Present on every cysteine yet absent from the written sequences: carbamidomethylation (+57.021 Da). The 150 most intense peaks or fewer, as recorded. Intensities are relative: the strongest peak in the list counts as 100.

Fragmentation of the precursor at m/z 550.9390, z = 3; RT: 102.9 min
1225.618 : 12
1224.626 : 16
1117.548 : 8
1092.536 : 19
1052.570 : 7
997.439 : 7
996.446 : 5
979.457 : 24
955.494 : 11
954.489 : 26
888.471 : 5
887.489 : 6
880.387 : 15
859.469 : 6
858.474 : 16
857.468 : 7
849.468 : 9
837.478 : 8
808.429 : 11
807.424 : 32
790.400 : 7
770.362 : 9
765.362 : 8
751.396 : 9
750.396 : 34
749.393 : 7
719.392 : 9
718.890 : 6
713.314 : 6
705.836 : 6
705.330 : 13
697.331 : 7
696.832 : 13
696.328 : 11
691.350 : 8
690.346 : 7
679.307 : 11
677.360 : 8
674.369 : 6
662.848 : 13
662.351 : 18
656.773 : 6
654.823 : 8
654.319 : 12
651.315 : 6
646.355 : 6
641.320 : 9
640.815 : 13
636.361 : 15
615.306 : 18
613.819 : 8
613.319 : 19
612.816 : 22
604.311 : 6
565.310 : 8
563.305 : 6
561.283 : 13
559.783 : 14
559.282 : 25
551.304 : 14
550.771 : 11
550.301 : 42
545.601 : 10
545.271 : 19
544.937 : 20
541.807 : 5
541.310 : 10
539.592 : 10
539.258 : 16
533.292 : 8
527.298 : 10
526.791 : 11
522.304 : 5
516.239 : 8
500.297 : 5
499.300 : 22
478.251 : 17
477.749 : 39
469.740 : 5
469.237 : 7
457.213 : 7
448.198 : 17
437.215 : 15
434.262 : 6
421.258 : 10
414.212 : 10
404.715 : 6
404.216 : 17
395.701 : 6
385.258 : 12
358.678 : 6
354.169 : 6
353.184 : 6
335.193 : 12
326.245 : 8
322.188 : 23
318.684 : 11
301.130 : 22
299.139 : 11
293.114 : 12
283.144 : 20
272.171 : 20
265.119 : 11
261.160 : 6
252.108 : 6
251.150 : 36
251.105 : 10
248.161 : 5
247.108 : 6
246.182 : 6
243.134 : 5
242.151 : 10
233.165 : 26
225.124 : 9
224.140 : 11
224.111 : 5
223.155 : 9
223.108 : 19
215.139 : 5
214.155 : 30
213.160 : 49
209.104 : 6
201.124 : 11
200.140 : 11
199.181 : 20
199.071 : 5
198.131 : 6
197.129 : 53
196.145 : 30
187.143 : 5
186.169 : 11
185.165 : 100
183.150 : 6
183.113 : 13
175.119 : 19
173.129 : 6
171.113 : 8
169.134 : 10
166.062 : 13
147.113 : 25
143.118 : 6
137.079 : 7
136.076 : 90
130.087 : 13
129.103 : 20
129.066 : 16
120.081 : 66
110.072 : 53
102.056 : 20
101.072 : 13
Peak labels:
y1	175.119
y2	272.171
y3	385.258
y4	499.300
y5	636.361
y5++	318.684
y6	750.396
y7	807.424
y7++	404.216
y8	954.489
y8++	477.749
y9	1117.548
y9++	559.282
y10++	640.815
y11++	705.330
b2	242.151
y7-NH3	790.400
y7-NH3++	395.701
y8-NH3++	469.237
y11-H2O++	696.328
y11-NH3++	696.832
b2-H2O	224.140
b2-NH3	225.124
b3-H2O	353.184
b3-NH3	354.169
b4-H2O	516.239
b5-H2O	679.307
b8-H2O	997.439
a1	101.072
a2	214.155
prec-H2O+++	544.937
immonium E	102.056
immonium H	110.072
immonium F	120.081
immonium Y	136.076
immonium Y isotope	137.079
y7++ isotope	404.715
y8-NH3++ isotope	469.740
y8++ isotope	478.251
prec-H2O+++ isotope	545.271
prec-H2O+++ 2nd isotope	545.601
y9++ isotope	559.783
y10++ isotope	641.320
y11-NH3++ isotope	697.331
y11++ isotope	705.836
y6 isotope	751.396
y7 isotope	808.429
y8 isotope	955.494
First choice: QIEYYFGNHNLPR (confidence 99%)
Theoretical neutral mass: 1649.7950 Da; Intensity explained: 39%; Backbone bonds with an ion: 11 of 12; Observed mass: 1649.795 Da; Peptide ends: one end was not made by the enzyme; Residues the ladder does not order: Q1-I2

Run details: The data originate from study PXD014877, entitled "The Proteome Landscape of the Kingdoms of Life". Recorded for this sample: organism: Gallus gallus; fraction: high-pH fraction 7. Proteins were subjected to digestion with trypsin. Setup: Q Exactive, HCD.